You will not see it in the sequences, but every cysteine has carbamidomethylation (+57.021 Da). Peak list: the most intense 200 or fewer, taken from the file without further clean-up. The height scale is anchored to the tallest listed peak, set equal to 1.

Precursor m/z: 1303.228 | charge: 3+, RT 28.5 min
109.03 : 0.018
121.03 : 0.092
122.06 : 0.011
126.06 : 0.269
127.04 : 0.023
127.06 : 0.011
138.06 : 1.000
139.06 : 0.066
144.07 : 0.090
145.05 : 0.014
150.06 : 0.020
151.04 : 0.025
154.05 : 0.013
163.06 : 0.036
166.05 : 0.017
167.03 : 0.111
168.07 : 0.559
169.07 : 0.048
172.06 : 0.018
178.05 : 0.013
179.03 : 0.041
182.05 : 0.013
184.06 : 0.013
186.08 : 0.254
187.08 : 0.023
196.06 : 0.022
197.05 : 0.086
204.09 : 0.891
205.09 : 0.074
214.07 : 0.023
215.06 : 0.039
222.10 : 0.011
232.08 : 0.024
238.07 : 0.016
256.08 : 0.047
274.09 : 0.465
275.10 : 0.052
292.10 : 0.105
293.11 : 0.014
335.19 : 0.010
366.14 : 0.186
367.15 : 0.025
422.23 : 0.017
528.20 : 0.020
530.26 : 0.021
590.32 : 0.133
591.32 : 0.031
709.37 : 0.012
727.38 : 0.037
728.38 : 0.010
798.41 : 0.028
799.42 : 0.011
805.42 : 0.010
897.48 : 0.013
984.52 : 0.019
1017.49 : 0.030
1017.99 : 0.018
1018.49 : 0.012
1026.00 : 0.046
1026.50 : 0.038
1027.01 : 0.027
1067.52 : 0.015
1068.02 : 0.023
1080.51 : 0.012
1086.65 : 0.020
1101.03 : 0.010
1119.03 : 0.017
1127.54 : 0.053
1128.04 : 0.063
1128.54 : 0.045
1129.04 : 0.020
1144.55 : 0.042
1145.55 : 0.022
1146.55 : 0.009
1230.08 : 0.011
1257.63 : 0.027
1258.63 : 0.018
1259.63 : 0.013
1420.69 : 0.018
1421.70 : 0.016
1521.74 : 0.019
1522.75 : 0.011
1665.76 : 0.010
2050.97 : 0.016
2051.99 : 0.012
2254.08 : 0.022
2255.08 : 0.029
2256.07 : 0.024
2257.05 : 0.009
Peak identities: y3 +STK 335.19 | y4 +S 422.23 | y6 +PA 590.32 | y7 +H 727.38 | y8 +A 798.41 | y9 +V 897.48 | y10 +S 984.52 | y11 +C 1144.55 | y12 +I 1257.63 | y13 +Y 1420.69 | y14 +T 1521.74 | b5 530.26 | y7-H2O 709.37 | HexNAc fragment oxonium 138.06 | HexNAc fragment oxonium 144.07 | HexNAc-2H2O oxonium 168.07 | HexNAc-H2O oxonium 186.08 | HexNAc oxonium 204.09 | NeuAc-H2O oxonium 274.09 | NeuAc oxonium 292.10 | HexHexNAc oxonium 366.14 | Hex2HexNAc oxonium 528.20 | Y0^2+ 1026.00 | Y1^2+ 1127.54 | Y1 2254.08 | HexNAc fragment oxonium iso1 139.06 | HexNAc-2H2O oxonium iso1 169.07 | HexNAc-H2O oxonium iso1 187.08 | HexNAc oxonium iso1 205.09 | NeuAc-H2O oxonium iso1 275.10 | NeuAc oxonium iso1 293.11 | HexHexNAc oxonium iso1 367.15 | y6 iso1 591.32 | y7 iso1 728.38 | y8 iso1 799.42 | Y0^2+ iso1 1026.50 | Y0^2+ iso2 1027.01 | Y1^2+ iso1 1128.04 | Y1^2+ iso2 1128.54 | Y1^2+ iso3 1129.04 | y11 iso1 1145.55 | y11 iso2 1146.55 | y12 iso1 1258.63 | y12 iso2 1259.63 | y13 iso1 1421.70 | y14 iso1 1522.75 | Y1 iso1 2255.08 | Y1 iso2 2256.07
Possible peptides: {"SSLNQTYICSVAHPASSTK carrying about 1857 Da of N-glycan of unsettled composition": "probable, 90%"}
Precursor neutral mass: 3906.662 Da

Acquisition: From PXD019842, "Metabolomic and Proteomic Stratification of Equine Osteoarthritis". Material from Equus caballus was analysed. For digestion, trypsin was used. Measured on Q Exactive.